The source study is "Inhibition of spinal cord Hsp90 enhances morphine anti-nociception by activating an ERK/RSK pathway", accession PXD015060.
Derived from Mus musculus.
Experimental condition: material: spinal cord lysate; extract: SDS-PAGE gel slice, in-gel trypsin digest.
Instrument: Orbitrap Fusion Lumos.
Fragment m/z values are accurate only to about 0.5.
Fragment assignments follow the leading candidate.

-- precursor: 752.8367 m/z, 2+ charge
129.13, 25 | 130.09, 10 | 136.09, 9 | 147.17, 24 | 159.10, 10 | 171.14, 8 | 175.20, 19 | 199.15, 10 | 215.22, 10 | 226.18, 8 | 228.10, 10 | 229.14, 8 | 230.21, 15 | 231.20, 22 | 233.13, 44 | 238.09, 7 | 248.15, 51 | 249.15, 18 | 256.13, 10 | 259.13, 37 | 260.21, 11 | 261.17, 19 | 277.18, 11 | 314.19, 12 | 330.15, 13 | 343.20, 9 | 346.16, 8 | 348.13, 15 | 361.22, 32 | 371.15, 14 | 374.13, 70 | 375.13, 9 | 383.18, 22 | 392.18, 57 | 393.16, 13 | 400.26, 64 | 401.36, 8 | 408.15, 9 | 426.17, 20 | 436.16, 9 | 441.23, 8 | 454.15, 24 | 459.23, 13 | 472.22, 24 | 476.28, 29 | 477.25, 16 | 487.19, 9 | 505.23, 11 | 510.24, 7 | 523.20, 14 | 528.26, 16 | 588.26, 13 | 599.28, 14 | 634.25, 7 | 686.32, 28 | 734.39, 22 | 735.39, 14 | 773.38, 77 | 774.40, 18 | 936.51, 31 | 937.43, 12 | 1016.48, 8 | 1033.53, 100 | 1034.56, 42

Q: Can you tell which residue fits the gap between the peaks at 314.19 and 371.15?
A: The peaks are 56.96 apart, matching glycine (G) with residue mass 57.02.

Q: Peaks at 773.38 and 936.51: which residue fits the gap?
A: Measured gap 163.13 versus residue mass 163.06: a match to tyrosine (Y).

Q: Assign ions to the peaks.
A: 175.20 -> y1+ +R, 400.26 -> y3+ +PQ, 528.26 -> y4+ +Q, 599.28 -> y5+ +A, 686.32 -> y6+ +S, 773.38 -> y7+ +S, 936.51 -> y8+ +Y, 1033.53 -> y9+ +P, 199.15 -> b2+ +[-17.0265]-QS, 314.19 -> b3+ +D, 371.15 -> b4+ +G, 472.22 -> b5+ +T, 383.18 -> y3-NH3+, 510.24 -> y4-H2O+, 1016.48 -> y9-NH3+, 454.15 -> b5-H2O+, 171.14 -> a2+, 343.20 -> a4+, 136.09 -> Y immonium, 401.36 -> y3+ M+1, 774.40 -> y7+ M+1, 937.43 -> y8+ M+1, 1034.56 -> y9+ M+1

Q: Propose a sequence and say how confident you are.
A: [-17.0265]-QSDGTPYSSAQPQR
How sure: very high

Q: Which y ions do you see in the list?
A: y1, y3, y4, y5, y6, y7, y8 and y9.